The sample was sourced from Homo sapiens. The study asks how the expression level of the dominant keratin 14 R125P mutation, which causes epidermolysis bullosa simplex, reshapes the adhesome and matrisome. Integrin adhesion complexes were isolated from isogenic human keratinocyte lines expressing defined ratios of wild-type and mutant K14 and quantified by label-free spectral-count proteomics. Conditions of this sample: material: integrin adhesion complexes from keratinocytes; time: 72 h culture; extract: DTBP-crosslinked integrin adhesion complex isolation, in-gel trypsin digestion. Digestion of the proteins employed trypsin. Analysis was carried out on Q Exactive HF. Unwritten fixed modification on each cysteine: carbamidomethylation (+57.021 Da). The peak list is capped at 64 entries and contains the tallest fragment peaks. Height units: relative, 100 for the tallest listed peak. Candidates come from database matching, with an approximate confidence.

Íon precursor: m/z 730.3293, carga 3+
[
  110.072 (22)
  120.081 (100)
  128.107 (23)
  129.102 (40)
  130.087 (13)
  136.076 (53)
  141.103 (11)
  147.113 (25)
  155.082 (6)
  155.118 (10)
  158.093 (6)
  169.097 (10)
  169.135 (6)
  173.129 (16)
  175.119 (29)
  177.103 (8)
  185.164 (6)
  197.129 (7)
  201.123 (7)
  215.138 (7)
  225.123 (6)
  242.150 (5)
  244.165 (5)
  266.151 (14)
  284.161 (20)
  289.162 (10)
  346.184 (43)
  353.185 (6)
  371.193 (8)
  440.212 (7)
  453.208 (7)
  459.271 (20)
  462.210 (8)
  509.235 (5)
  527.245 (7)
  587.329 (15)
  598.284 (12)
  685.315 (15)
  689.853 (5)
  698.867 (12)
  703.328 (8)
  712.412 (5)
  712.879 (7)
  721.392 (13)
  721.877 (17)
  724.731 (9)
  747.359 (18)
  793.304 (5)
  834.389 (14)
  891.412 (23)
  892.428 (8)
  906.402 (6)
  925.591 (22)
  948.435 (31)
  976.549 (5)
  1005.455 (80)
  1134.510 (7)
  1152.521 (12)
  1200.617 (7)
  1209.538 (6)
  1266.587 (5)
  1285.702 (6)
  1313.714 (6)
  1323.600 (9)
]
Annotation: 175.119 [y1+ +R], 289.162 [y3+ +GG], 346.184 [y4+ +G], 459.271 [y5+ +L], 587.329 [y6+ +Q], 747.359 [y7+ +C], 834.389 [y8+ +S], 891.412 [y9+ +G], 948.435 [y10+ +G], 1005.455 [y11+ +G], 1152.521 [y12+ +F], 1209.538 [y13+ +G], 1323.600 [y15+ +GG], 284.161 [b2+ +[Acetyl]-LQ], 371.193 [b3+ +S], 703.328 [b7+], 158.093 [y1-NH3+], 1134.510 [y12-H2O+], 266.151 [b2-H2O+], 353.185 [b3-H2O+], 440.212 [b4-H2O+], 527.245 [b5-H2O+], 598.284 [b6-H2O+], 685.315 [b7-H2O+], 128.107 [a1+], 242.150 [int(QL)], 120.081 [imm. F], 136.076 [imm. Y]
Candidate peptides: {"[Acetyl]-LQSSSASYGGGFGGGSCQLGGGR": "moderate, 75%"}
Observed mass: 2187.966 Da